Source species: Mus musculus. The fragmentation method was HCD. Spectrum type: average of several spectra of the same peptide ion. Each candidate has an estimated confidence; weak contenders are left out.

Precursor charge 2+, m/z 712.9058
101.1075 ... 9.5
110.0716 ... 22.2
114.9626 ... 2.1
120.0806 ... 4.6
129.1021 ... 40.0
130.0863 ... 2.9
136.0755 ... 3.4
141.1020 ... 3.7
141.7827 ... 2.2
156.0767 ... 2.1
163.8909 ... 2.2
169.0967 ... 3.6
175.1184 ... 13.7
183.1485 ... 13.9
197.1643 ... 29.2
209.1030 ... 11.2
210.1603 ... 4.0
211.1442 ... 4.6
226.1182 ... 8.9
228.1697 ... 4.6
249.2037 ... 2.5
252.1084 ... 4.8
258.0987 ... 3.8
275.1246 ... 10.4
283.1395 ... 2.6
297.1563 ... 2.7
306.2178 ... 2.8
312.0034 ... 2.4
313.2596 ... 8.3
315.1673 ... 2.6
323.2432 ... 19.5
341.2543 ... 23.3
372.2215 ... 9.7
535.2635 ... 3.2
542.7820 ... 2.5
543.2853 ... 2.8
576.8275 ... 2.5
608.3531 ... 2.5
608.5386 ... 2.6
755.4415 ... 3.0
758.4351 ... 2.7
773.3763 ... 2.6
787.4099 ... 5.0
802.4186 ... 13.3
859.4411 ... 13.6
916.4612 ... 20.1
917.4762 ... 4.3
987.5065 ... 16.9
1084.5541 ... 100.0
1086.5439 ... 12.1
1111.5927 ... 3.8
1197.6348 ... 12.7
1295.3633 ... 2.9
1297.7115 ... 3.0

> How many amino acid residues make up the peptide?
The peptide is 14 residues long.

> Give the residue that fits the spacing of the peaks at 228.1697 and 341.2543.
The two peaks differ by 113.0846; this matches leucine or isoleucine (L/I), residue mass 113.0841.

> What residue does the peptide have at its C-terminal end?
Arginine [R].

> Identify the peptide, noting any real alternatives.
1. KVLPAGGPAVTC(+57.02)VR - 99%

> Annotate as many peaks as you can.
101.1075 [a(1)]; 141.1020 [internal-PA-CO]; 169.0967 [internal-PA]; 175.1184 [y(1)]; 210.1603 [b(2)-H2O]; 211.1442 [b(2)-NH3]; 226.1182 [internal-PAG]; 228.1697 [b(2)]; 283.1395 [internal-PAGG]; 313.2596 [a(3)]; 323.2432 [b(3)-H2O]; 341.2543 [b(3)]; 535.2635 [y(4)]; 542.7820 [y(11)²⁺]; 543.2853 [y(11)²⁺ 13C]; 802.4186 [y(7)]; 859.4411 [y(8)]; 916.4612 [y(9)]; 917.4762 [y(9) 13C]; 987.5065 [y(10)]; 1084.5541 [y(11)]; 1197.6348 [y(12)]

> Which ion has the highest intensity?
At m/z 1084.5541: y(11), corresponding to the last 11 residues (PAGGPAVTCVR), charge 1+.

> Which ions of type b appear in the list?
b2 and b3.

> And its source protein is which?
Inhibitor of carbonic anhydrase (Inhca, Q9DBD0), residues 47 to 60.